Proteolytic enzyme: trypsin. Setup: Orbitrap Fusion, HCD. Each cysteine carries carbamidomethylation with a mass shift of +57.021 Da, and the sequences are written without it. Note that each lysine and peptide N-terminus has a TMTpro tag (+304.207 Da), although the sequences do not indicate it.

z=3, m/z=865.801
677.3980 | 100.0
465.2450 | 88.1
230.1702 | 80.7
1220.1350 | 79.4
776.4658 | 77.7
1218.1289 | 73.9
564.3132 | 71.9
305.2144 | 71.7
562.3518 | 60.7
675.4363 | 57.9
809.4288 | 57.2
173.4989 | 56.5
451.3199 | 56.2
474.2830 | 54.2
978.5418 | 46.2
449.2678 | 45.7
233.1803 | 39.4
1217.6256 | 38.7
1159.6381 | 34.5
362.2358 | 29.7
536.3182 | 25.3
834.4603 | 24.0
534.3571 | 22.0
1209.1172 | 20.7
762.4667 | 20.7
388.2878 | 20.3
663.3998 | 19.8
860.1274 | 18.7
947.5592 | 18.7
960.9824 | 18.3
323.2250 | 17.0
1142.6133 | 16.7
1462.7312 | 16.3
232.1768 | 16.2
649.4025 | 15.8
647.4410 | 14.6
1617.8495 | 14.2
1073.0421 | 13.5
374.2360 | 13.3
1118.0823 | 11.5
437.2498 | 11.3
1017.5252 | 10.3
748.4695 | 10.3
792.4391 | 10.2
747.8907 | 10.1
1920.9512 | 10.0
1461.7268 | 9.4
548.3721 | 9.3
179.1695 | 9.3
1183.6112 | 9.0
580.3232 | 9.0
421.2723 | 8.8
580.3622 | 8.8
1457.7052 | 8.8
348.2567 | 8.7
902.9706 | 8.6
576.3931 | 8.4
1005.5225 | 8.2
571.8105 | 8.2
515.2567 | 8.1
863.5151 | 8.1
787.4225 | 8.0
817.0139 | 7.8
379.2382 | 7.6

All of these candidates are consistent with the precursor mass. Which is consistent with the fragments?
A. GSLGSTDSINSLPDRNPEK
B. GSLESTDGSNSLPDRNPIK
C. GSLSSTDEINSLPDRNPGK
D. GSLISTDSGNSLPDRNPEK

D, i.e. GSLISTDSGNSLPDRNPEK.

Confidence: 99%
Assignments: 451.3199 (y1) | 580.3622 (y2) | 947.5592 (y5) | 474.2830 (y5²⁺) | 1159.6381 (y7) | 580.3232 (y7²⁺) | 1617.8495 (y12) | 809.4288 (y12²⁺) | 1920.9512 (y15) | 960.9824 (y15²⁺) | 1017.5252 (y16²⁺) | 362.2358 (b1) | 449.2678 (b2) | 562.3518 (b3) | 675.4363 (b4) | 762.4667 (b5) | 863.5151 (b6) | 978.5418 (b7) | 902.9706 (b15²⁺) | 1073.0421 (b18²⁺) | 1142.6133 (y7-NH3) | 571.8105 (y7-NH3²⁺) | 421.2723 (a2) | 534.3571 (a3) | 647.4410 (a4) | 860.1274 (precursor-NH3³⁺) | 305.2144 (intact tag)